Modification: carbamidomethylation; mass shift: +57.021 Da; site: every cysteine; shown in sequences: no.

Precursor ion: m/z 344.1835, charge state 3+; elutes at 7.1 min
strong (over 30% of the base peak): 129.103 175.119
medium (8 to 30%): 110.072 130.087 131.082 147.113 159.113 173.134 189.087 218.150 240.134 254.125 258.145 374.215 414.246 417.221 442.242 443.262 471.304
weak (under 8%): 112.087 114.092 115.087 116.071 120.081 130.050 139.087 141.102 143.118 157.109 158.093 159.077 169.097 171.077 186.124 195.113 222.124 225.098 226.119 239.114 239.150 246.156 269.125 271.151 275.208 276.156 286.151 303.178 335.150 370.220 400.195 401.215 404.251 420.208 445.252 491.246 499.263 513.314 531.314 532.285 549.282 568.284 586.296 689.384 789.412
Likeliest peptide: NRVESAAQR (confidence 90%)
Mods: none
Theoretical neutral mass: 1029.5316 Da
Precursor mass error: -2.8 ppm
Share of listed intensity explained: 23%
Backbone bonds with an ion: 7 of 8
Protein: Rap1 GTPase-activating protein 1 (Rap1gap, A2ALS5)
Protein positions: 550-558
Taxon: Mus musculus
Precursor neutral mass: 1029.529 Da
Fragment assignments: 175.119 [y(1)], 303.178 [y(2)], 374.215 [y(3)], 445.252 [y(4)], 532.285 [y(5)], 271.151 [b(2)], 370.220 [b(3)], 499.263 [b(4)], 586.296 [b(5)], 157.109 [y(1)-H2O], 158.093 [y(1)-NH3], 286.151 [y(2)-NH3], 254.125 [b(2)-NH3], 568.284 [b(5)-H2O], 420.208 [b(8)-NH3 2+], 112.087 [imm R-NH3]

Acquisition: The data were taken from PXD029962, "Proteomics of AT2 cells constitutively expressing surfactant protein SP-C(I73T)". In terms of species, the sample is from Mus musculus. Sample conditions: strain: C57BL/6J; material: isolated lung alveolar type 2 cells; genotype: wild type (WT/CreERT). Digestion protease: trypsin. How were the spectra acquired? On Q Exactive HF, using HCD.